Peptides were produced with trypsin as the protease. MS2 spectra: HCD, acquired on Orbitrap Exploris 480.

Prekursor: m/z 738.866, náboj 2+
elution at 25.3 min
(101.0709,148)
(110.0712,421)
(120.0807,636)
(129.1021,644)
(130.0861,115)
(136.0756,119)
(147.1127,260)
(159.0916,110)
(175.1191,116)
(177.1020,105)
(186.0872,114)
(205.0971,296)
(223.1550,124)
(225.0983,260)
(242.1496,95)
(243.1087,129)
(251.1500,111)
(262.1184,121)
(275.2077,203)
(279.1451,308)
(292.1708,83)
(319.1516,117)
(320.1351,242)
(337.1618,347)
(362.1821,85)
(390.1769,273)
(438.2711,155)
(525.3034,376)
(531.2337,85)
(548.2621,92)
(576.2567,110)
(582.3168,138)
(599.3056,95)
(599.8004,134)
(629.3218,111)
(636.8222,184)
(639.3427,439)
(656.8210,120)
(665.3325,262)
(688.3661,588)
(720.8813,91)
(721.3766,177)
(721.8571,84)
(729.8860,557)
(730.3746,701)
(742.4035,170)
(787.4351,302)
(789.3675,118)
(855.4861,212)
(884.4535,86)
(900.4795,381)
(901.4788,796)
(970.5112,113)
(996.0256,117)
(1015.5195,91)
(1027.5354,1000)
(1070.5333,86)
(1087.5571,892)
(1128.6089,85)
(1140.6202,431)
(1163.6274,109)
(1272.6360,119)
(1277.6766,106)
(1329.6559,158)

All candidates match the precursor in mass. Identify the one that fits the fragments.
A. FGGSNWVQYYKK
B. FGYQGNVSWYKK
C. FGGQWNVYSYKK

C
Compare the matched b and y ions: 9 for A, 8 for B and 17 for C.

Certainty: 0.99
Peaks accounted for: 101.0709: imm(Q), 120.0807: imm(F), 129.1021: y1-H2O, 130.0861: y1-NH3, 136.0756: imm(Y), 147.1127: y1, 159.0916: imm(W), 177.1020: a2, 186.0872: int GQ, 205.0971: b2, 243.1087: int GGQ, 262.1184: b3, 275.2077: y2, 362.1821: a4, 390.1769: b4, 438.2711: y3, 525.3034: y4, 548.2621: a5, 576.2567: b5, 599.3056: y9-H2O++, 599.8004: y9-NH3++, 636.8222: y10++, 665.3325: y11++, 688.3661: y5, 787.4351: y6, 789.3675: b7, 884.4535: y7-NH3, 901.4788: y7, 1070.5333: y8-NH3, 1087.5571: y8, 1272.6360: y10, 1329.6559: y11
Further peaks fit a co-eluting peptide: QAHIGDIITCHIR (2+, m/z 738.89): 175.1191: y1, 337.1618: b3, 629.3218: y5, 742.4035: y6, 855.4861: y7, 970.5112: y8, 1027.5354: y9, 1140.6202: y10, 1277.6766: y11